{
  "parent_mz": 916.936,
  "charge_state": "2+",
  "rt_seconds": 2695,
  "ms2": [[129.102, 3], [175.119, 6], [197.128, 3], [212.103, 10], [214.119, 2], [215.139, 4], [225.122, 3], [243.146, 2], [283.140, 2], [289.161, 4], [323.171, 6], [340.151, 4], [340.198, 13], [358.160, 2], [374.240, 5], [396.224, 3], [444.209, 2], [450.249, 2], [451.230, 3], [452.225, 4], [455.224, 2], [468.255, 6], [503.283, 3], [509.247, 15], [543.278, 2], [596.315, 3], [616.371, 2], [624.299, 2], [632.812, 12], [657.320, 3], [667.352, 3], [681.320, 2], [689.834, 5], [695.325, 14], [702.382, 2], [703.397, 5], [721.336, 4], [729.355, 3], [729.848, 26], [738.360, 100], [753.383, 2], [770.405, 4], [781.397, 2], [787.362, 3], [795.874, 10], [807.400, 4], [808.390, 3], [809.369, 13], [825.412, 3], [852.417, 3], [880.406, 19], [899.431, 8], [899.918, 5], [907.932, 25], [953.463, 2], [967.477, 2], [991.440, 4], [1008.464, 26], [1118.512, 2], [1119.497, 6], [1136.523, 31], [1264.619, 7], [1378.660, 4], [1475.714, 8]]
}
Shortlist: {"ELDPNKQQANWGYNR": "high, 99%"}
Modifications: none
Theoretical neutral mass: 1831.8602 Da
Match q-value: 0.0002
Source protein: Putative tetratricopeptide repeat domain protein (PBR_1916, D8DZ11)
Taxon: Segatella baroniae
Measured neutral mass: 1831.857 Da
Order not shown by the fragments: none
Annotation: 738.360 -> y12(2+), 1136.523 -> y9, 1008.464 -> y8, 729.848 -> y12-NH3(2+), 907.932 -> p-H2O(2+), 880.406 -> y7, 509.247 -> y4, 695.325 -> y5, 809.369 -> y6, 340.198 -> internal PNK, 632.812 -> y10(2+), 795.874 -> y13(2+), 212.103 -> internal PN, 1475.714 -> y12, 1264.619 -> y10, 468.255 -> internal PNKQ, 175.119 -> y1, 1119.497 -> y9-NH3, 689.834 -> y11(2+), 215.139 -> a2, 289.161 -> y2, 807.400 -> b7-H2O, 1378.660 -> y11, 991.440 -> y8-NH3, 452.225 -> y3, 340.151 -> b3-H2O, 225.122 -> b2-H2O, 787.362 -> y13-NH3(2+), 852.417 -> y14(2+), 825.412 -> b7, 596.315 -> internal PNKQQ, 667.352 -> internal PNKQQA, 808.390 -> b7-NH3, 455.224 -> internal DPNK, 243.146 -> internal NK, 681.320 -> y11-NH3(2+), 953.463 -> b8, 624.299 -> y10-NH3(2+), 358.160 -> b3

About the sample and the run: The sample is from Segatella baroniae B14. Sample conditions: strain: B14; material: cells; medium: M2-B. The proteins had been digested by trypsin. Spectra from Q Exactive HF, fragmentation method HCD.